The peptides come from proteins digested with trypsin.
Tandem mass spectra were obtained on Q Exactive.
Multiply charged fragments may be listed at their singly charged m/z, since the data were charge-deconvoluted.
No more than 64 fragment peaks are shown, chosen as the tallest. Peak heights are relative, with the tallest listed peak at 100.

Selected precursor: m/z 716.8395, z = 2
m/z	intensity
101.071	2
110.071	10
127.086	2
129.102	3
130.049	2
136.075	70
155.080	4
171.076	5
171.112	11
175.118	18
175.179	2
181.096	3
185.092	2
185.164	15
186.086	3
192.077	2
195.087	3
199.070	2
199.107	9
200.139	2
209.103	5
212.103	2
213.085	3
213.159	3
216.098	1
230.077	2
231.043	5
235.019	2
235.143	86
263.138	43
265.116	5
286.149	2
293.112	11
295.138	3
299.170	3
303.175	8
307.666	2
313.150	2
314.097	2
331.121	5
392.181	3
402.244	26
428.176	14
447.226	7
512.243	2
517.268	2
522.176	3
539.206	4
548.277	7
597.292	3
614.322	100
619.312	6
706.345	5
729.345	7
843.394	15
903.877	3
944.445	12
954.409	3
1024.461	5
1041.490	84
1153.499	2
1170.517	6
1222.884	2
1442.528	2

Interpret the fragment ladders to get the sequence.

The uncharged mass of the precursor at m/z 716.8395 (2+) is 1431.664 Da.

Reading from the C-terminal end, the y series starts at water plus a proton (19.018):
y1 175.118: +156.100 = R
y2 303.175: +128.057 = Q
y3 402.244: +99.069 = V
y4 517.268: +115.024 = D
y5 614.322: +97.054 = P
y6 729.345: +115.023 = D
y7 843.394: +114.049 = N
y8 944.445: +101.051 = T
y9 1041.490: +97.045 = P
y10 1170.517: +129.027 = E
Delta mass, final y ion to intact peptide (MH+): 262.15 = residues not identified by this step

b ions in order from the N-terminus, measured from a proton (1.007):
b2 263.138: +262.131 = a gap, perhaps V + Y
b3 392.181: +129.043 = E

Together the steps give [262.131]EPTNDPDVQR, with each open stretch written as its mass.

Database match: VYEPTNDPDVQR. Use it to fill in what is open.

262.131: VY, 262.132 by calculation
Its calculated mass is 1431.663 Da, and the precursor gives 1431.664.

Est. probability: 99%
Fragment matches: y1 at 175.118; y2 at 303.175; y3 at 402.244; y4 at 517.268; y5 at 614.322; y6 at 729.345; y7 at 843.394; y8 at 944.445; y9 at 1041.490; y10 at 1170.517; b2 at 263.138; b3 at 392.181; y2-NH3 at 286.149; y5-NH3 at 597.292; y9-NH3 at 1024.461; y9-H2O 2+ at 512.243; y10-NH3 at 1153.499; a2 at 235.143; internal-PT-CO at 171.112; internal-PT-H2O at 181.096; internal-DP-CO at 185.092; internal-PT at 199.107; internal-DP at 213.085; internal-TN at 216.098; internal-ND at 230.077; internal-YE-CO at 265.116; internal-YE at 293.112; internal-PTN-H2O at 295.138; internal-PTN at 313.150; internal-TND at 331.121; internal-PTND at 428.176; imm. Q at 101.071; imm. Y at 136.075